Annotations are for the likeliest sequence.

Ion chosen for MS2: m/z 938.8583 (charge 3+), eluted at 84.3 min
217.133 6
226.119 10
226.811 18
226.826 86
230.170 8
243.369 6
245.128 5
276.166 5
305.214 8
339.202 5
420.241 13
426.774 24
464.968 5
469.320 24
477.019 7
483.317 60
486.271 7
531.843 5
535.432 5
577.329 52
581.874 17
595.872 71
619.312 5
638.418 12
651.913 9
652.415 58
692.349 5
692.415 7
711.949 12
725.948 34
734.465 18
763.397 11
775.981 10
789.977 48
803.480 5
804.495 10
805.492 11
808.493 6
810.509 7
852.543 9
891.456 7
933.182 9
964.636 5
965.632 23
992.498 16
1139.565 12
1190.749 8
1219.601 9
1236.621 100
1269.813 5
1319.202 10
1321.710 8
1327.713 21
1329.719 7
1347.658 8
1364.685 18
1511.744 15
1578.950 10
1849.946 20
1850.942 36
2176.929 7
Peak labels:
276.166,y2 +TR
577.329,y5 +STI
763.397,y7 +AD
891.456,y8 +Q
992.498,y9 +T
1139.565,y10 +F
1236.621,y11 +P
1364.685,y12 +Q
1511.744,y13 +F
1849.946,y16 +PQL
420.241,b1 +(tmtpro)-D
852.543,b2 +K(tmtpro)
426.774,b2++
965.632,b3 +I
483.317,b3++
531.843,b4++ +P
595.872,b5++ +Q
652.415,b6++ +L
725.948,b7++ +F
1578.950,b8 +Q
789.977,b8++
1219.601,y11-NH3
1347.658,y12-NH3
933.182,prec-NH3+++
217.133,internal-PF-CO
226.119,internal-PQ
245.128,internal-PF
339.202,internal-IPQ
486.271,internal-PQLF
305.214,whole tag
1850.942,y16 13C
Putative peptide: (tmtpro)-DK(tmtpro)IPQLFQPFTQADSTITR
Estimated confidence: 99%
Elemental formula: C115[13C]14H206N28[15N]4O37
Calculated mass: 2813.5573 Da
Matched intensity: 66%
Bonds covered: 14 of 18
Protein match: Sensory/regulatory protein RpfC (hik, Q6MJD1)
Precursor neutral mass: 2813.553 Da

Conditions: Source organism: Bdellovibrio bacteriovorus HD100. Sample conditions: strain: HD100 and K-12 MG1655; material: cell pellet; genotype: wild type; medium: Ca/HEPES buffer. Protease: trypsin. Measured on Orbitrap Fusion Lumos.